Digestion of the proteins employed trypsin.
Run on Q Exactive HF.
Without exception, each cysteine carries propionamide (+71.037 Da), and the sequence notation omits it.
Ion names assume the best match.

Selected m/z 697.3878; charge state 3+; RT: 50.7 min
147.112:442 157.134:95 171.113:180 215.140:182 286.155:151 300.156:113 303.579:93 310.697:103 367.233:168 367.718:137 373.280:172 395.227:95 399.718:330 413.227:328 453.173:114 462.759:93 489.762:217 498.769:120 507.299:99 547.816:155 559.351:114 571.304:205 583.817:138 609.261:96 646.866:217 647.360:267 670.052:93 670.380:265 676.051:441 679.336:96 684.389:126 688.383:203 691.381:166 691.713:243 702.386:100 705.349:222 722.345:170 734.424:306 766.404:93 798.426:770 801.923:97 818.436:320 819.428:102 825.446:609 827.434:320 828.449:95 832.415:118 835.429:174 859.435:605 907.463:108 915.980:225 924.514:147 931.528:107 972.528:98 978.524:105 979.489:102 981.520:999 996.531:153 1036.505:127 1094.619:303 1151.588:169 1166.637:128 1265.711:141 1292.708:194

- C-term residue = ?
  Lysine, K.

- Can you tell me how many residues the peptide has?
  Number of residues: 19.

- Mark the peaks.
  - y9, 981.520
- b7, 798.426
- y7, 825.446
- b16++, 859.435
- y1, 147.112
- parent-CH4SO+++, 676.051
- b7++, 399.718
- y7++, 413.227
- y10, 1094.619
- y6-H2O, 670.380
- parent-NH3+++, 691.713
- b17++, 915.980
- b9-H2O++, 489.762
- y12++, 646.866
- b5, 571.304
- y6, 688.383
- y12, 1292.708
- internal-TL, 215.140
- internal-LG, 171.113
- y3, 373.280
- parent-H2O+++, 691.381
- y10++, 547.816
- b9, 996.531
- b5++, 286.155
- y8, 924.514
- b12, 1265.711
- b11++, 583.817
- b11, 1166.637
- b6, 684.389
- b9++, 498.769
- internal-HEAD, 453.173
- y5, 559.351
- internal-ADL, 300.156
- b17-NH3++, 907.463
- b9-H2O, 978.524
- b9-NH3, 979.489
- b18++, 972.528
- b15++, 801.923
- b14++, 766.404
- y8++, 462.759

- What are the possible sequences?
  VRAPM(+15.99)LNPTLGVHEADLLK [99%]

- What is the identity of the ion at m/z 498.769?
  Ion: b9++. m/z: 498.769. Corresponds to the first 9 residues (VRAPMLNPT), charge 2+.

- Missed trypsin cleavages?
  missed=1; after R2.